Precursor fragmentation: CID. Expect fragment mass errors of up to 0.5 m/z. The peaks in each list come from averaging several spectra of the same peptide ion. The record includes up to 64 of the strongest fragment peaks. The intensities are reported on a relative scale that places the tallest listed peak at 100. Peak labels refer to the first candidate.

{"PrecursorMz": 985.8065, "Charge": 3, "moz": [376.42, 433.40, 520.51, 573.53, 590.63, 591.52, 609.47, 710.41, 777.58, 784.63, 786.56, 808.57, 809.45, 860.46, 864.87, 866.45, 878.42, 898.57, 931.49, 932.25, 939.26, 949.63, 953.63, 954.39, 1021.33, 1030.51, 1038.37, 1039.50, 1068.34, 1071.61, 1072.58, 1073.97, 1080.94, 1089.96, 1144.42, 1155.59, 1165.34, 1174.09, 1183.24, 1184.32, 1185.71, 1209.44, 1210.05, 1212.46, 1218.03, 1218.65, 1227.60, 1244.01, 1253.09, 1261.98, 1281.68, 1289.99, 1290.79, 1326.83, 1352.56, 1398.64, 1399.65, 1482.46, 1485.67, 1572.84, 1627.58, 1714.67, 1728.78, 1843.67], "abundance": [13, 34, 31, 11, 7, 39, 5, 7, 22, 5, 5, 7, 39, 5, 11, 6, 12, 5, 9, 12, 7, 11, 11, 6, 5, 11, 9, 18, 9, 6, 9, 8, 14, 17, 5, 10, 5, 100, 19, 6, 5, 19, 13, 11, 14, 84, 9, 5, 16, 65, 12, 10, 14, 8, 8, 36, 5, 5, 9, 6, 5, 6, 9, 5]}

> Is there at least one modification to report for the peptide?
Yes, this peptide has a TMT 6/10/11-plex tag on the N-terminus and a TMT 6/10/11-plex tag on K24.

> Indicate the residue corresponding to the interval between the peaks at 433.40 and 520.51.
The two peaks differ by 87.11; this matches serine (S), residue mass 87.03.

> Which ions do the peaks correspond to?
  376.42 y1 +K(+229.16)
  433.40 y2 +G
  520.51 y3 +S
  591.52 y4 +A
  777.58 y5 +W
  878.42 y6 +T
  949.63 y7 +A
  1227.60 y9 +DY
  1326.83 y10 +V
  1073.97 y19++
  609.47 b3 +(+229.16)-TDY
  710.41 b4 +T
  809.45 b5 +V
  866.45 b6 +G
  1155.59 b9 +DSS
  1212.46 b10 +G
  1398.64 b11 +W
  1485.67 b12 +S
  1572.84 b13 +S
  1728.78 b15 +GV
  864.87 b15++
  1039.50 b18++ +DYA
  1089.96 b19++ +T
  1183.24 b20++ +W
  1218.65 b21++ +A
  1261.98 b22++ +S
  1290.79 b23++ +G
  573.53 y4-H2O
  860.46 y6-H2O
  931.49 y7-H2O
  1165.34 y21-H2O++
  1030.51 b18-H2O++
  1080.94 b19-H2O++
  1253.09 b22-H2O++
  1281.68 b23-H2O++
  953.63 a7
  1174.09 y21++ or b20-H2O++
  1399.65 b11 iso1

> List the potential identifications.
(+229.16)-TDYTVGDSSGWSSGVDYATWASGK(+229.16) (high, 99%)

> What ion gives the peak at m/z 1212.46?
m/z 1212.46 represents b10, namely the first 10 residues (TDYTVGDSSG), charge 1+.

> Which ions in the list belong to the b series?
b3, b4, b5, b6, b9, b10, b11, b12, b13, b15, b18, b19, b20, b21, b22 and b23.